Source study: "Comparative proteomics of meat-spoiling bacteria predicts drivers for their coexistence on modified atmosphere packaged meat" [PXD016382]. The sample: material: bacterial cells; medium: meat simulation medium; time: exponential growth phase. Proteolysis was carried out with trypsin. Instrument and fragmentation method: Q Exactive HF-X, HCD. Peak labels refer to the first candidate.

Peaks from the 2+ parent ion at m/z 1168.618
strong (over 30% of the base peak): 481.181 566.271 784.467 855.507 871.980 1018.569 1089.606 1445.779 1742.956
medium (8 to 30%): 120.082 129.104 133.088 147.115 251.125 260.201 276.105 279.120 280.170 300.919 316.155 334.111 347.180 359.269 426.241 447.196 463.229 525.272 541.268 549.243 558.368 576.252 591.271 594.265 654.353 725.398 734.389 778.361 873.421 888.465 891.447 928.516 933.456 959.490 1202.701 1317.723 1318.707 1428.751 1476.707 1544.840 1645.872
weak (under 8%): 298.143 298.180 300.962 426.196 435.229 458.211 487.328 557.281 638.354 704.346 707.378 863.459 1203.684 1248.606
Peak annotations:
  147.115 y1
  260.201 y2
  359.269 y3
  487.328 y4
  558.368 y5
  784.467 y7
  855.507 y8
  1018.569 y9
  1089.606 y10
  1202.701 y11
  1317.723 y12
  1445.779 y13
  1544.840 y14
  1742.956 y16
  871.980 y16(2+)
  928.516 y17(2+)
  279.120 b2
  481.181 b4
  594.265 b5
  891.447 b8
  129.104 y1-H2O
  1428.751 y13-NH3
  863.459 y16-NH3(2+)
  576.252 b5-H2O
  873.421 b8-H2O
  251.125 a2
  566.271 a5
  280.170 int. PTV-H2O
  298.143 int. APE
  298.180 int. PTV
  316.155 int. SDL
  334.111 int. MSD
  426.241 int. PTVQ
  447.196 int. MSDL
  525.272 int. PEAQV
  541.268 int. PTVQD
  654.353 int. PTVQDL
  120.082 immonium F
Top hit: FMSDLPTVQDLAYAPEAQVLK
Confidence: high, 90%
Alternative assignments: none close
Modified residues: none; Calculated monoisotopic mass: 2335.1770 Da; Intensity explained: 76%; Bonds covered: 16 of 20